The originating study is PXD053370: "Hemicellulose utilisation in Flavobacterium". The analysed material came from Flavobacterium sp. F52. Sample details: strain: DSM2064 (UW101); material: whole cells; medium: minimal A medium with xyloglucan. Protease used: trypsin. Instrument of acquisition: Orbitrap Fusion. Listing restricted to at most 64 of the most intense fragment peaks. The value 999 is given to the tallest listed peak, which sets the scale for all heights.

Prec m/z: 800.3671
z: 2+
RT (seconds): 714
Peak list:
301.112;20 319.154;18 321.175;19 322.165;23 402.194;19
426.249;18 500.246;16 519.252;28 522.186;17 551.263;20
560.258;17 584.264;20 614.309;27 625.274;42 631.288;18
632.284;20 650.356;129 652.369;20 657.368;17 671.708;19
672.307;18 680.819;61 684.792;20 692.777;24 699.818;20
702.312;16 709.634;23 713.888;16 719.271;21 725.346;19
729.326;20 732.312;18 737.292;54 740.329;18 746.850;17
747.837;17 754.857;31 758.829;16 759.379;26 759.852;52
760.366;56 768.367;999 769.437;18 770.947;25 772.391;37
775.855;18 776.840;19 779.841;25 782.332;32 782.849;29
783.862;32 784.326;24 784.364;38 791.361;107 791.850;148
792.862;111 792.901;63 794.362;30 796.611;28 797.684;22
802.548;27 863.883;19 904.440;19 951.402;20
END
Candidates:
* YRGHSM(+15.99)SDAQLYR [low]
Observed mass: 1598.720 Da
Ions assigned: 768.37 is parent-CH4SO^2+ | 791.85 is parent-NH3^2+ | 650.36 is y5 | 791.36 is parent-H2O^2+ | 584.26 is b5-NH3 | 632.28 is y11-NH3^2+